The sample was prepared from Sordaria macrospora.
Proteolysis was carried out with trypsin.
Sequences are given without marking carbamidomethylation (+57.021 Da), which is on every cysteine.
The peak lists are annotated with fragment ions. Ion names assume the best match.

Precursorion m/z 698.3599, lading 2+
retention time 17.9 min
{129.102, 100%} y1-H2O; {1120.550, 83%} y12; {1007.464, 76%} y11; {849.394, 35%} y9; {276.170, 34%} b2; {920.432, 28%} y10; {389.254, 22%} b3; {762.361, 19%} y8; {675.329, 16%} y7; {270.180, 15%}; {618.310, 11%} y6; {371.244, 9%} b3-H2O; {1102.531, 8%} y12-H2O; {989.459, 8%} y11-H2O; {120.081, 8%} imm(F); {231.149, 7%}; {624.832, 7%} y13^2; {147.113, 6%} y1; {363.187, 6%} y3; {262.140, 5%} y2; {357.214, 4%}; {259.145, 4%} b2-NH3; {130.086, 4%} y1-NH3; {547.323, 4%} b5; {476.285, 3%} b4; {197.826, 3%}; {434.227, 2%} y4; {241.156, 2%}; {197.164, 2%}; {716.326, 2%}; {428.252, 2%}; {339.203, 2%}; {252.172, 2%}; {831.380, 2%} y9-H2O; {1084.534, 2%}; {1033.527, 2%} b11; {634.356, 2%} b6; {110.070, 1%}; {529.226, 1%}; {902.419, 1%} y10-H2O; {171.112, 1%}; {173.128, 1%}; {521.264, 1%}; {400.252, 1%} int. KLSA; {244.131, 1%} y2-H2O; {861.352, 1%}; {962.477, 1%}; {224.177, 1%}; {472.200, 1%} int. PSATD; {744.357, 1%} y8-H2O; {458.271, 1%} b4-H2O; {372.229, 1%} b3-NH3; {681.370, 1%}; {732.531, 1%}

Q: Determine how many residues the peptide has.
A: 14 residues in total.

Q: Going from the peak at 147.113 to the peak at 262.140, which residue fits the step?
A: For a gap of 115.027, the match is aspartate (D), with residue mass 115.027.

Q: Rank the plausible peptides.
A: FKLSASSGPSATDK (secure, 99%)

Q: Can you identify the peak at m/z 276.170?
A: At m/z 276.170 the ion is b2, which denotes the first 2 residues (FK), charge 1+.